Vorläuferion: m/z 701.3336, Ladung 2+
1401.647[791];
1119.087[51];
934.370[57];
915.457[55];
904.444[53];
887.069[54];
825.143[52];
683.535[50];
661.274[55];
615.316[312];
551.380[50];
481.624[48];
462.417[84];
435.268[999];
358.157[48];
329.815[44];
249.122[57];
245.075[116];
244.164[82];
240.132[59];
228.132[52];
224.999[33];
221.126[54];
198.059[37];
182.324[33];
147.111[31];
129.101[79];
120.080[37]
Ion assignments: 615.316 = y6 | 915.457 = y9 | 245.075 = b2 | 358.157 = b3
Leading candidate: DEIEDGKPSAANR
Conf.: high, 90%
PTMs: none; Monoisotopic mass: 1400.6532 Da; Share of listed intensity explained: 15%; Bond coverage: 4 of 12; Order taken from the database: D1-E2, D5-K7, P8-R13

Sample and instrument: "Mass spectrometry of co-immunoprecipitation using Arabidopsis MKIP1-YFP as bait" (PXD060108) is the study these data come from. Organism of origin: Arabidopsis thaliana. Conditions of this sample: strain: Col-0; extract: anti-YFP co-immunoprecipitate. The protease here was trypsin. Analysis was carried out on Q Exactive. These are deconvoluted peaks, so an ion of higher charge, the precursor included, can appear at its 1+ m/z.